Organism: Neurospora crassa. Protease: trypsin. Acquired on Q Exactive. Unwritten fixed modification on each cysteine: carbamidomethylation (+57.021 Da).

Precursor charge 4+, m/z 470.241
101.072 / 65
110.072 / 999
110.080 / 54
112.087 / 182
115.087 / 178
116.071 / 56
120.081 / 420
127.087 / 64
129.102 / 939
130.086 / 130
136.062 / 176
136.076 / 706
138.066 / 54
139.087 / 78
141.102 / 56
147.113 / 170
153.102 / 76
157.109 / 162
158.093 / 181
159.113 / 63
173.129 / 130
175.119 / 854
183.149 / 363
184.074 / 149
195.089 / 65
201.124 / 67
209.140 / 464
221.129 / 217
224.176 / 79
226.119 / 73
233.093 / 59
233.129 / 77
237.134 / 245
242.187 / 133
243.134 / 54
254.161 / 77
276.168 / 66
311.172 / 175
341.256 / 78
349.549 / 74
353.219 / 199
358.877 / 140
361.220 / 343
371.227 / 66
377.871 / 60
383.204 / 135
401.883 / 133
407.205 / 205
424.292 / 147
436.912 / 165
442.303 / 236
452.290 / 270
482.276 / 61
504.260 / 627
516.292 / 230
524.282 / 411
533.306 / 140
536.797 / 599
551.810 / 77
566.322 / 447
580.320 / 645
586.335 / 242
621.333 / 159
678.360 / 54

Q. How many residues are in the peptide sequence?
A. The peptide is 17 residues long.

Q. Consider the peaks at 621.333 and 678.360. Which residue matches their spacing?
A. The spacing of 57.027 matches glycine (G), whose residue mass is 57.021.

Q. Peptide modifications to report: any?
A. Yes, the following: phosphorylation on T10.

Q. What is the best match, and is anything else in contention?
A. RPEVAARPAT[Phospho]AGPYSVR
Conf.: almost certain
Lower-ranked matches: n/a

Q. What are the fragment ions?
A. 175.119 (y1), 136.076 (immonium Y), 580.320 (b12-H3PO4^2+), 524.282 (y4), 361.220 (y3), 237.134 (b2-NH3), 516.292 (b10-H3PO4^2+), 112.087 (immonium R-NH3), 158.093 (y1-NH3), 311.172 (y5^2+), 157.109 (y1-H2O), 621.333 (y5), 383.204 (b3), 551.810 (b11-H3PO4^2+), 254.161 (b2), 233.129 (b4-NH3^2+), 226.119 (int. AGP), 482.276 (b4), 678.360 (y6)

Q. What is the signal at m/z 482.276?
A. That peak, m/z 482.276, is b4: the first 4 residues (RPEV), charge 1+.